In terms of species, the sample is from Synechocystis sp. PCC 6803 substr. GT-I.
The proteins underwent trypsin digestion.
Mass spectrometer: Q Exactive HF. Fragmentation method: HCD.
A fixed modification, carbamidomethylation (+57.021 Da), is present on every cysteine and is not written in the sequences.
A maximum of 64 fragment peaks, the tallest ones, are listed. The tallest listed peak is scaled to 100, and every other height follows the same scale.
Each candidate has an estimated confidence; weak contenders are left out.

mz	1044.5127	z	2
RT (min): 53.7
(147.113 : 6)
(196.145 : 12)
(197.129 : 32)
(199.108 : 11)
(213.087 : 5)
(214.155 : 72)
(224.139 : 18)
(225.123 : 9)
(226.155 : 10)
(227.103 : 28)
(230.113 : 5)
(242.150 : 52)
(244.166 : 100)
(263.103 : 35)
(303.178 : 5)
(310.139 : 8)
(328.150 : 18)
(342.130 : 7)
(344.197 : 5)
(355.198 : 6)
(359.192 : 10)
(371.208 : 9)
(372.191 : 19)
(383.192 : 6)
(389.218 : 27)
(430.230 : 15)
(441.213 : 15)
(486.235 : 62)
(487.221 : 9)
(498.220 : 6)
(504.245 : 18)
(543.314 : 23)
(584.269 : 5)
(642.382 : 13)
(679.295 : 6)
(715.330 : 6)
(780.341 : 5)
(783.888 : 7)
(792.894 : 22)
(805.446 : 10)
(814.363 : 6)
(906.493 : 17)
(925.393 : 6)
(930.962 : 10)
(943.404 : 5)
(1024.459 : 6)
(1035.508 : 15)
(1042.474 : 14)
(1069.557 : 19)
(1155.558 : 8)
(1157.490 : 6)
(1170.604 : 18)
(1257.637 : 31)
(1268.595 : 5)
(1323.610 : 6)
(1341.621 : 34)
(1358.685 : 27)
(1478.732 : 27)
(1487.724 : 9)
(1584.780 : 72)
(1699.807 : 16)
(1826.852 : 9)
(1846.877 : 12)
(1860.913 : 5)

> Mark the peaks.
147.113 → y1
244.166 → y2
359.192 → y3
430.230 → y4
543.314 → y5
642.382 → y6
805.446 → y7
906.493 → y8
1069.557 → y9
1170.604 → y10
1257.637 → y11
1358.685 → y12
1487.724 → y13
1584.780 → y14
792.894 → y14^2+
1699.807 → y15
1846.877 → y16
242.150 → b2
389.218 → b3
504.245 → b4
226.155 → y2-18
783.888 → y14-18^2+
224.139 → b2-18
225.123 → b2-17
371.208 → b3-18
372.191 → b3-17
486.235 → b4-18
487.221 → b4-17
584.269 → b5-17
814.363 → b7-17
1826.852 → b16-18
214.155 → a2
1035.508 → precursor-18^2+
199.108 → internal-PE-28
213.087 → internal-DP
227.103 → internal-PE
263.103 → internal-FD
310.139 → internal-PET-18
328.150 → internal-PET
342.130 → internal-DPE
679.295 → internal-PETSTY

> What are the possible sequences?
QLFDPETSTYTYVIADPK
P(correct): 99%

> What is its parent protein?
Slr1259 protein (slr1259, P73799), residues 5 to 22.

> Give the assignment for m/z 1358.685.
m/z 1358.685 represents y12, namely the last 12 residues (TSTYTYVIADPK), charge 1+.